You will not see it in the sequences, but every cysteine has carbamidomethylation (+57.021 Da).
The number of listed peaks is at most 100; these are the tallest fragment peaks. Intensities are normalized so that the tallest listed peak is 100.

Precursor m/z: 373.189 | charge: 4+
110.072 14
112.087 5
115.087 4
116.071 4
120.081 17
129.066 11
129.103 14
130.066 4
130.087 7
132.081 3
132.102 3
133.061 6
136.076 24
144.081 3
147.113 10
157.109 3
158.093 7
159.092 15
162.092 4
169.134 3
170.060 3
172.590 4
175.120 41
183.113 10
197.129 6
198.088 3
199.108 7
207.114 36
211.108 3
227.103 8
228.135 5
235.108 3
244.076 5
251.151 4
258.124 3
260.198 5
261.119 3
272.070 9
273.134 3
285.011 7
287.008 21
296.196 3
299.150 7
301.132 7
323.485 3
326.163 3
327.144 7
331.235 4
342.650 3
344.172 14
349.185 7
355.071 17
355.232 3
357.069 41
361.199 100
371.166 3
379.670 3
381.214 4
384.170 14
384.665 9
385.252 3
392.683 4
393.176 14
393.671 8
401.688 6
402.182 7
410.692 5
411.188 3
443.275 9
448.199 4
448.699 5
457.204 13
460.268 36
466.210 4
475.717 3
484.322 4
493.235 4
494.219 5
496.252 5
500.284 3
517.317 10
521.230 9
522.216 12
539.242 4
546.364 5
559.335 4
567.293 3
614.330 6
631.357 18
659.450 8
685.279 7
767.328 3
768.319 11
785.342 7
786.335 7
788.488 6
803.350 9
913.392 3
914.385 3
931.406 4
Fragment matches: 110.072 imm(H); 112.087 imm(R-NH3); 136.076 imm(Y); 157.109 y1-H2O; 158.093 y1-NH3; 159.092 imm(W); 172.590 y2-NH3^2+; 175.120 y1; 228.135 int QV; 251.151 int LH; 261.119 b4-H2O^2+; 272.070 b2-NH3; 273.134 int HY-CO; 301.132 int HY; 342.650 b5-H2O^2+; 344.172 y2-NH3; 361.199 y2; 384.170 b3-H2O; 393.176 b6-H2O^2+; 393.671 b6-NH3^2+; 402.182 b3; 457.204 b7-H2O^2+; 460.268 y3; 466.210 b7^2+; 521.230 b4-H2O; 522.216 b4-NH3; 539.242 b4; 559.335 y4; 685.279 b5-NH3; 785.342 b6-H2O; 803.350 b6; 914.385 b7-NH3; 931.406 b7
Likeliest peptide: QCLHYTQVVWR
Match probability: 99%
Calculated monoisotopic mass: 1488.7296 Da
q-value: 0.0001
Observed mass: 1488.727 Da
Stretches of unproven order: Q1-L3, Y5-T6

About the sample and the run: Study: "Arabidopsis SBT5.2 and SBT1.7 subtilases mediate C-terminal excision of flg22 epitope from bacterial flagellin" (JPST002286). Sample conditions: organism: Arabidopsis thaliana; strain: Columbia; material: submerged culture medium; genotype: wild type; medium: B5 liquid medium with 1% sucrose; extract: Lys-C/trypsin digest. The digest was prepared with trypsin. Run on Q Exactive, fragmented with HCD.